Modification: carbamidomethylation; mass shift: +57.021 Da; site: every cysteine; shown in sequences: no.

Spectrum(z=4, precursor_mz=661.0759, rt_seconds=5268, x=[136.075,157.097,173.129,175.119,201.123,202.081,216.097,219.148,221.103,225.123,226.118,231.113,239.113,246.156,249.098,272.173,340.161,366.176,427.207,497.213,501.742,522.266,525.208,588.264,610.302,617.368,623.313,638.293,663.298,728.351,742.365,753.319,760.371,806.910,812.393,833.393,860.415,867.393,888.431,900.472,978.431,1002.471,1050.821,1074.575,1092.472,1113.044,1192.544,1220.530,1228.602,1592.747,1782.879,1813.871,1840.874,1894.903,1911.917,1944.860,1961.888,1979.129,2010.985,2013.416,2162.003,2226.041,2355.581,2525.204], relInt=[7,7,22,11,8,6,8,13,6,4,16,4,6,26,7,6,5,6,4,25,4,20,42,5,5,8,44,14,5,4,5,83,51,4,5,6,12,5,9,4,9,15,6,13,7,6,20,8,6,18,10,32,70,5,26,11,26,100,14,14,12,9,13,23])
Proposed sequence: SITNSQVEVLENCGHSVVMERPR
Confidence: probable
Mods: only the fixed ones
Monoisotopic mass: 2640.2748 Da
Precursor error: -0.1 ppm
Intensity explained: 11%
Bond coverage: 6 of 22
Protein: Monoacylglycerol lipase ABHD6 (Abhd6, Q5XI64)
Residues whose order the peaks leave open: S1-I2, T3-Q6, V9-R21
Labelled peaks: y1 at 175.119, y2 at 272.173, y15 at 1782.879, y16 at 1911.917, y17 at 2010.985, b2 at 201.123, y14-H2O++ at 833.393, y16-NH3 at 1894.903, a2 at 173.129

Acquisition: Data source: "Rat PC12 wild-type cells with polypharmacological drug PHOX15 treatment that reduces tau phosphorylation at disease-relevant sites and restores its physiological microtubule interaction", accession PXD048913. Sampled organism(s): Rattus norvegicus. The proteins had been digested by trypsin. Spectrometer: Q Exactive.